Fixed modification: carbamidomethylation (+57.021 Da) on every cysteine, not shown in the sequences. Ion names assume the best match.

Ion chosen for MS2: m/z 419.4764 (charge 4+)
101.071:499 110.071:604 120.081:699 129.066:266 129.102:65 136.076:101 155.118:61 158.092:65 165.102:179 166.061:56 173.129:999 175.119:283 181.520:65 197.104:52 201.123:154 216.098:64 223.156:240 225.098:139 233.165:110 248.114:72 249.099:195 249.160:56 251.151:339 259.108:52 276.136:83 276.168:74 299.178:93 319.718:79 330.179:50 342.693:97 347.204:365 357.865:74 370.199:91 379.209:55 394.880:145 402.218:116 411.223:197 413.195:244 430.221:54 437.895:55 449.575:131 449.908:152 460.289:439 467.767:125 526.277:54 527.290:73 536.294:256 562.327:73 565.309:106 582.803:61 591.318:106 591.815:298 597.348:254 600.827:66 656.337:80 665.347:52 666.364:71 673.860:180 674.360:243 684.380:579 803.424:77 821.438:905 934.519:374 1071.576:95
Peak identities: 175.119 (y(1) +R) | 276.168 (y(2) +T) | 347.204 (y(3) +A) | 460.289 (y(4) +L) | 597.348 (y(5) +H) | 299.178 (y(5)²⁺) | 684.380 (y(6) +S) | 342.693 (y(6)²⁺) | 821.438 (y(7) +H) | 411.223 (y(7)²⁺) | 934.519 (y(8) +L) | 467.767 (y(8)²⁺) | 1071.576 (y(9) +H) | 536.294 (y(9)²⁺) | 357.865 (y(9)³⁺) | 673.860 (y(11)²⁺ +FQ) | 449.575 (y(11)³⁺) | 129.066 (b(2) +GA) | 216.098 (b(3) +S) | 158.092 (y(1)-NH3) | 330.179 (y(3)-NH3) | 165.102 (y(3)-H2O²⁺) | 666.364 (y(6)-H2O) | 803.424 (y(7)-H2O) | 402.218 (y(7)-H2O²⁺) | 527.290 (y(9)-H2O²⁺) | 591.318 (y(10)-H2O²⁺) | 591.815 (y(10)-NH3²⁺) | 665.347 (y(11)-NH3²⁺) | 656.337 (b(12)-NH3²⁺) | 101.071 (a(2)) | 173.129 (internal SL-CO) | 197.104 (internal HS-CO) | 201.123 (internal SL) | 223.156 (internal HL-CO) | 225.098 (internal HS) | 251.151 (internal HL) | 276.136 (internal FQ) | 379.209 (internal QHL) | 413.195 (internal FQH) | 526.277 (internal LFQH) | 110.071 (Imm-H) | 120.081 (Imm-F) | 449.908 (y(11)³⁺ 13C) | 674.360 (y(11)²⁺ 13C)
Assignment: GASLFQHLHSHLATR (almost certain, 99%)
PTMs: none
Formula: C74H115N25O20
Precursor error: +0.9 ppm
Share of listed intensity explained: 87%
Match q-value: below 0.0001
Taxon: Toxoplasma gondii
Order not shown by the fragments: G1-A2, F5-Q6

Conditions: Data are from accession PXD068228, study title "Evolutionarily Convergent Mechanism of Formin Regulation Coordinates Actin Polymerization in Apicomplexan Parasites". Organism(s): Toxoplasma gondii ME49. The study asks how formin 1 (FRM1) in Toxoplasma gondii is positioned at the parasite apex and regulated during the switch from intracellular replication to motility. Proteins bound to beads, likely co-purifying with FRM1, were identified by mass spectrometry; this revealed a complex with a protein methyltransferase. Conditions of this sample: strain: ME49; extract: in-gel tryptic digest. The proteins underwent trypsin digestion. Instrument | Orbitrap Eclipse.